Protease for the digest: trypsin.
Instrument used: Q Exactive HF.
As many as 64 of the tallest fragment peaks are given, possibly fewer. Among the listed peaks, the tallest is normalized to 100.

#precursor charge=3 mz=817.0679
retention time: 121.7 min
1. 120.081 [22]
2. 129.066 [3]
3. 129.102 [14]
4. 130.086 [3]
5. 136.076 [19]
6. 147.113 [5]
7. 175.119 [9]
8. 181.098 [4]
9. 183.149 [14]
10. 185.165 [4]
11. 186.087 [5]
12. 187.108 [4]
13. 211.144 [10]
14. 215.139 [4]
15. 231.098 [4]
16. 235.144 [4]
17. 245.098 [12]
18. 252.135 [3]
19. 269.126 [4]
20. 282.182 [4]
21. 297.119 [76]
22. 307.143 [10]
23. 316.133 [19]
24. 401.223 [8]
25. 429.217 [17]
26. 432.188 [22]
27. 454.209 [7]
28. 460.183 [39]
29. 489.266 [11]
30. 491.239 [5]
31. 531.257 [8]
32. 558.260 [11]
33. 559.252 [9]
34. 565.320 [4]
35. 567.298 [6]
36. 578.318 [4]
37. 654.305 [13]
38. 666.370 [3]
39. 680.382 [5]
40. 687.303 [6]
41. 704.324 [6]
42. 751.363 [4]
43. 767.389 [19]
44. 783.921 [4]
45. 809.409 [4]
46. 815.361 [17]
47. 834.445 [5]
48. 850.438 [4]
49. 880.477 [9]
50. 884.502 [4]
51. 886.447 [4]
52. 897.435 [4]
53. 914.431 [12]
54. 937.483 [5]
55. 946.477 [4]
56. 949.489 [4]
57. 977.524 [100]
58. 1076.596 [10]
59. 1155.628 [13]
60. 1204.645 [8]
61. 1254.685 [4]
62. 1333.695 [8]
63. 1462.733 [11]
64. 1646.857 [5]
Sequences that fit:
  [-17.0265]-QGQYVPM[+15.9949]AIEEQVPIIYC[+57.0215]GVR (near certain)
Mods: cyclisation to pyroglutamate on the N-terminus, oxidation on M7 and carbamidomethylation on C18 | Calculated mass: 2448.1818 Da | Share of listed intensity explained: 68% | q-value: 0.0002 | Precursor neutral mass: 2448.182 Da
Identified fragments:
m/z 977.524: y8
m/z 297.119: b3
m/z 460.183: b4
m/z 432.188: a4
m/z 316.133: int. PM[+15.9949]A
m/z 136.076: immonium Y
m/z 767.389: y6
m/z 429.217: int. PM[+15.9949]AI
m/z 183.149: int. PI-CO
m/z 654.305: y5
m/z 245.098: int. PM[+15.9949]
m/z 489.266: y8^2+
m/z 558.260: int. PM[+15.9949]AIE
m/z 1462.733: y12
m/z 1076.596: y9
m/z 211.144: int. PI
m/z 559.252: b5
m/z 880.477: y7
m/z 175.119: y1
m/z 531.257: a5
m/z 1333.695: y11
m/z 1204.645: y10
m/z 687.303: int. PM[+15.9949]AIEE
m/z 1646.857: y14
m/z 186.087: int. GQ
m/z 491.239: y4
m/z 269.126: a3